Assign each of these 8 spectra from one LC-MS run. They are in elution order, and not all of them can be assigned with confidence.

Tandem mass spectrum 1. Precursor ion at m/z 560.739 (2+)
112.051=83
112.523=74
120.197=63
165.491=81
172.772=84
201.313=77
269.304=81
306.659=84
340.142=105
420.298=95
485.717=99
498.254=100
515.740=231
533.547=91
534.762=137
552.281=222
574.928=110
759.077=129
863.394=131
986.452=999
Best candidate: not identified

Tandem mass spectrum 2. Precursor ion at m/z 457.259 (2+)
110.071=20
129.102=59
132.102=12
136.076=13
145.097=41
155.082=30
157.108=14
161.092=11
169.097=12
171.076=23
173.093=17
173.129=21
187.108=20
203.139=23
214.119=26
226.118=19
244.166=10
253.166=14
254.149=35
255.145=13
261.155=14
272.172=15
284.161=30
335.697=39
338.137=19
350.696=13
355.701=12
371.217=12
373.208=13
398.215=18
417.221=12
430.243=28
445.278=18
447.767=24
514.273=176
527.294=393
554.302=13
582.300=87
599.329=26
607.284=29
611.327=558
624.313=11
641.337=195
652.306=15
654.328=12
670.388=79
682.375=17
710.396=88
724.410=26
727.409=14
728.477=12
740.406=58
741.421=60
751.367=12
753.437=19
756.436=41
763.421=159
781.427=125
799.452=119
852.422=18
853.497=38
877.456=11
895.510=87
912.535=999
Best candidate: unknown

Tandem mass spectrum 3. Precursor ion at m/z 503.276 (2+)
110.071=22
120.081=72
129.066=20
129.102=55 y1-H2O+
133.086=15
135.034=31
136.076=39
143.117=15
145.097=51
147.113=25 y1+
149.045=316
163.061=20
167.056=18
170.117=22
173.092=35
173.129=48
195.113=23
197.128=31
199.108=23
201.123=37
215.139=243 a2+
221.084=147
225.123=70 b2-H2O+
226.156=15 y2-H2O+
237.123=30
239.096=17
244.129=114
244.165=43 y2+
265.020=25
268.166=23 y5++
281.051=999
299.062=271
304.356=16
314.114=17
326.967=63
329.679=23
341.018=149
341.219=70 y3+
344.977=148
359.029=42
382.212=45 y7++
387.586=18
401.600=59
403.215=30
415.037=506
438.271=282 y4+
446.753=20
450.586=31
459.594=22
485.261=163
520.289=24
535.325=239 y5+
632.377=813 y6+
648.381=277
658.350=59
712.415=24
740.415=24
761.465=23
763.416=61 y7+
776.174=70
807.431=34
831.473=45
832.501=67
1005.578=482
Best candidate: ELMPPPPPK - firm, 98%
Modifications: none
Calculated monoisotopic mass: 1004.5365 Da
Explained intensity: 29%
Taxon: Homo sapiens
Order taken from the database: E1-L2

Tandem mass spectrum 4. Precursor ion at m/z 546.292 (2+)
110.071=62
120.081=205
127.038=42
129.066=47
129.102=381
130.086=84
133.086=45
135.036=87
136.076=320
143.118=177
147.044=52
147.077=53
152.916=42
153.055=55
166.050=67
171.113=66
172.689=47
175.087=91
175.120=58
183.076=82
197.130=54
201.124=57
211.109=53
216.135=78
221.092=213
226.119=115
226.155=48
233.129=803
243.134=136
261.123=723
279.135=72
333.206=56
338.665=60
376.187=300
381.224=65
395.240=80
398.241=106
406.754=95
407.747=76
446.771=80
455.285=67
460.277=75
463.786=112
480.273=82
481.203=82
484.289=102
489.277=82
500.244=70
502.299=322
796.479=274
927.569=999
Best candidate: no confident match

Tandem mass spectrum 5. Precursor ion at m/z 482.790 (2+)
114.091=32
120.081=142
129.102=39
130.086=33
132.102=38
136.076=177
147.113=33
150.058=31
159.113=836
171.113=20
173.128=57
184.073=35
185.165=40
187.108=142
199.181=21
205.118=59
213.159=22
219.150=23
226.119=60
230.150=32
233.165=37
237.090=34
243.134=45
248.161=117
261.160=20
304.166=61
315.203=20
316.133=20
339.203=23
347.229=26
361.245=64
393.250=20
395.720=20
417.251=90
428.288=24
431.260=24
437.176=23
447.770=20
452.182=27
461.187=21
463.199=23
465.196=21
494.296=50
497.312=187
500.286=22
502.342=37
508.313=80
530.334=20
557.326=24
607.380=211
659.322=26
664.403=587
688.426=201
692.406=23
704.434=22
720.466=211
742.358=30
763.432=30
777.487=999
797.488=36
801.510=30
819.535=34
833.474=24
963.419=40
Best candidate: unidentified
Seems to contain ions of: SVIGVFITK, charge 2, m/z 482.30; its peaks: y1+ 147.113, b2+ 187.108, y2+ 248.161, y3+ 361.245, y4+ 508.313, y5+ 607.380, y6+ 664.403, y7+ 777.487

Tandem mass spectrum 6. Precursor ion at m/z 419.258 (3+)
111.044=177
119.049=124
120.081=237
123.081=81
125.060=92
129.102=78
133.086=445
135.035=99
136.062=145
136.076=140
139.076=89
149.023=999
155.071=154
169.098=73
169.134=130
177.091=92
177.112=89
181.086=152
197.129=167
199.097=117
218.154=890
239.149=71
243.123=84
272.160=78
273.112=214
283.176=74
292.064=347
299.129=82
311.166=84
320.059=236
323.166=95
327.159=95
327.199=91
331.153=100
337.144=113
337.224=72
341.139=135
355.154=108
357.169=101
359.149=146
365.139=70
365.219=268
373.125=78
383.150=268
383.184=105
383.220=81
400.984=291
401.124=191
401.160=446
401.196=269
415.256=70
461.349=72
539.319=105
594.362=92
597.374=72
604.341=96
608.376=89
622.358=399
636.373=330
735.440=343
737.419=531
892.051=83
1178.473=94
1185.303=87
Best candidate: unknown

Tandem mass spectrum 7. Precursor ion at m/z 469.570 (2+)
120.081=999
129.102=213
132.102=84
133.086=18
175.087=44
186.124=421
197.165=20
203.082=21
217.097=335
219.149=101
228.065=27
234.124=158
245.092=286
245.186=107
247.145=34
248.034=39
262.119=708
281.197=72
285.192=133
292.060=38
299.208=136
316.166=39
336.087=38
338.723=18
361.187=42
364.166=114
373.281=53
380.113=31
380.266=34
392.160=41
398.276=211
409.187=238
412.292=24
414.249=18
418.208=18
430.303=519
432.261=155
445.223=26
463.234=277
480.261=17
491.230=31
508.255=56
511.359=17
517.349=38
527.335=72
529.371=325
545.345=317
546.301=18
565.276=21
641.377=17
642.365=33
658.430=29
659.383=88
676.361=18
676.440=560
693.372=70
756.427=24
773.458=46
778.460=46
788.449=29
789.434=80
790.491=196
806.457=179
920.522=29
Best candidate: unknown
Seems to contain ions of: FNFVGKIL, charge 2, m/z 469.28; its peaks: y1+ 132.102, y2+ 245.186, b2+ 262.119, y3+ 373.281, b3+ 409.187, y4+ 430.303, b4+ 508.255, y5+ 529.371, b5+ 565.276, y6+ 676.440, b6+ 693.372, b7+ 806.457

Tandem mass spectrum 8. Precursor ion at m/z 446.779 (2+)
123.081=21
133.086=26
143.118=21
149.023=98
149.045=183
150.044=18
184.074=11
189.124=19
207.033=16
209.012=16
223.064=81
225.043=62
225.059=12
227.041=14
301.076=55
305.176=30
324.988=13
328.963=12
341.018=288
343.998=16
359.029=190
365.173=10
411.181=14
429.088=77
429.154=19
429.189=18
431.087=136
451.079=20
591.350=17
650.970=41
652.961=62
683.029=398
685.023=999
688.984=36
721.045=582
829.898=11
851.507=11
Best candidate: no peptide assigned

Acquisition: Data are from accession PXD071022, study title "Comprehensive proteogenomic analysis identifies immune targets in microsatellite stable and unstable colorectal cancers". In terms of species, the sample is from Homo sapiens. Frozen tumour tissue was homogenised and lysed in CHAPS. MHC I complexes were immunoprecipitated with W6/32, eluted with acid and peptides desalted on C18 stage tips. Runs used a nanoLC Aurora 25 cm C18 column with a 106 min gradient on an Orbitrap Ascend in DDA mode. Recorded for this sample: material: primary tumor tissue (colon); clinical group: gastrointestinal stromal tumor; extract: HLA class I peptides (W6/32 immunoprecipitation). These peptides were analyzed without prior protease digestion. Tandem mass spectra were obtained on Orbitrap Ascend.